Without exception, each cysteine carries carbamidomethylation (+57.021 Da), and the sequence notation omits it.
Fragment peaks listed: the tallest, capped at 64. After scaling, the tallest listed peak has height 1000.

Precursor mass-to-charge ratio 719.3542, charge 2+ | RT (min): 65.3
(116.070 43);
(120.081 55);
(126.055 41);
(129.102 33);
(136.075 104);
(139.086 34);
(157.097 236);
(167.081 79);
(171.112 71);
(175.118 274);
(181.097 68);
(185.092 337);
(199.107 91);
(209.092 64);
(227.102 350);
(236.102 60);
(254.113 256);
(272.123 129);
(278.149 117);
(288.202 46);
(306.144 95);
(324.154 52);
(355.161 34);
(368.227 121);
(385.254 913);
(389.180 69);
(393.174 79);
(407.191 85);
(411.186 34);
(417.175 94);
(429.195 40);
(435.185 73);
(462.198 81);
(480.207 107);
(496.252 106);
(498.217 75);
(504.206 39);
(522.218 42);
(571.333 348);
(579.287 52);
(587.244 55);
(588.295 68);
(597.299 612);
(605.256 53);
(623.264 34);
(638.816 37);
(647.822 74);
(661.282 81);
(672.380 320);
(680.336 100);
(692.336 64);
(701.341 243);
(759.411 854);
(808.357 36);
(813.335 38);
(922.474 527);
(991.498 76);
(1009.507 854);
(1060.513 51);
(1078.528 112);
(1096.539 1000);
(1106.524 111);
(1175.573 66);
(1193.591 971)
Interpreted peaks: y1+ +R = 175.118, y2+ +I = 288.202, y3+ +P = 385.254, y4+ +W = 571.333, y5+ +T = 672.380, y6+ +S = 759.411, y7+ +Y = 922.474, y8+ +S = 1009.507, y9+ +S = 1096.539, y10+ +P = 1193.591, y10++ = 597.299, y11++ +T = 647.822, b4+ = 429.195, y3-NH3+ = 368.227, y8-H2O+ = 991.498, y8-H2O++ = 496.252, y9-H2O+ = 1078.528, y10-H2O+ = 1175.573, y10-H2O++ = 588.295, y11-H2O++ = 638.816, b2-H2O+ = 227.102, b3-H2O+ = 324.154, b4-H2O+ = 411.186, b5-H2O+ = 498.217, b6-H2O+ = 661.282, a1+ = 116.070, internal PS-CO = 157.097, internal PS-H2O = 167.081, internal TP-CO = 171.112, internal TP-H2O = 181.097, internal PS = 185.092, internal TP = 199.107, internal PSS-H2O = 254.113, internal PSS = 272.123, internal PSSY = 435.185, internal PSSYS = 522.218, internal PSSYST = 623.264, imm Y = 136.075
Putative peptide: [Acetyl]-TTPSSYSTWPIR
Assignment confidence: very strong
Mods: acetylation on the N-terminus; Theoretical neutral mass: 1436.6936 Da; Precursor mass error: +0.2 ppm; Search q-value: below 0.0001; Neutral mass: 1436.694 Da; Order taken from the database: none

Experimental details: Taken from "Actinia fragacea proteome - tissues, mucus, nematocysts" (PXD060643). Sample species: Actinia fragacea. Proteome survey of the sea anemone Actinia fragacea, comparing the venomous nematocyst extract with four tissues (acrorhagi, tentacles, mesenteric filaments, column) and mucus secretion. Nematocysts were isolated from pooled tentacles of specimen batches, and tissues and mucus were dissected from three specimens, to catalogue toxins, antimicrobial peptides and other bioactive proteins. Sample details: material: nematocysts; extract: SDT buffer protein extract, trypsin digest. Peptides were produced with trypsin as the protease. MS instrument: Q Exactive HF.